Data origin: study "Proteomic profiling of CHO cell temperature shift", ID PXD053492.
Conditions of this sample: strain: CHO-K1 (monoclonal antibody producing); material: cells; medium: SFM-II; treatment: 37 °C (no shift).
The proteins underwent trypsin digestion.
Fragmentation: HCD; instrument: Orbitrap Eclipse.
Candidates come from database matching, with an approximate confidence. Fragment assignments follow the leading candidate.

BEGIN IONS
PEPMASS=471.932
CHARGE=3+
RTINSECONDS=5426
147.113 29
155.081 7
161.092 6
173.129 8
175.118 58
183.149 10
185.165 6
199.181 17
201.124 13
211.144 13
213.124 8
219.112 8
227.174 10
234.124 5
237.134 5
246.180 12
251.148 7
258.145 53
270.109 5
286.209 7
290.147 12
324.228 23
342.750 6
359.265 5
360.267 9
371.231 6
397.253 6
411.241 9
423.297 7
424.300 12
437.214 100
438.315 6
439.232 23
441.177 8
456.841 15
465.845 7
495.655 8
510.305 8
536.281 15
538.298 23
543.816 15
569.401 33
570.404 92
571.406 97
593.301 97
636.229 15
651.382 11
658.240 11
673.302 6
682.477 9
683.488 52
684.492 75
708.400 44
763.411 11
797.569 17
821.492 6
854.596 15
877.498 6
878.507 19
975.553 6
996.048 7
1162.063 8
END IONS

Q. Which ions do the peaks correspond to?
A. 175.118 [y1 +R], 290.147 [y2 +D], 437.214 [y3 +F], 219.112 [y3^2], 536.281 [y4 +V], 593.301 [y5 +G], 763.411 [y7 +GL], 975.553 [y9 +VL], 439.232 [b4], 538.298 [b5 +V], 651.382 [b6 +L], 708.400 [b7 +G], 821.492 [b8 +L], 411.241 [b8^2], 878.507 [b9 +G], 161.092 [a2], 510.305 [a5]

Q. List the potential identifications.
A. STLHVLGLGVFDR 99%

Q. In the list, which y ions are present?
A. y1, y2, y3, y4, y5, y7 and y9.

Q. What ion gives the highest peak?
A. m/z: 437.214 | Ion: y3 | Description: the last 3 residues (FDR), charge 1+

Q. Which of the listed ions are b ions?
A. b4, b5, b6, b7, b8 and b9.

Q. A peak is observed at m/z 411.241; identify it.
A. The signal at m/z 411.241 is annotated b8^2: the first 8 residues (STLHVLGL), charge 2+.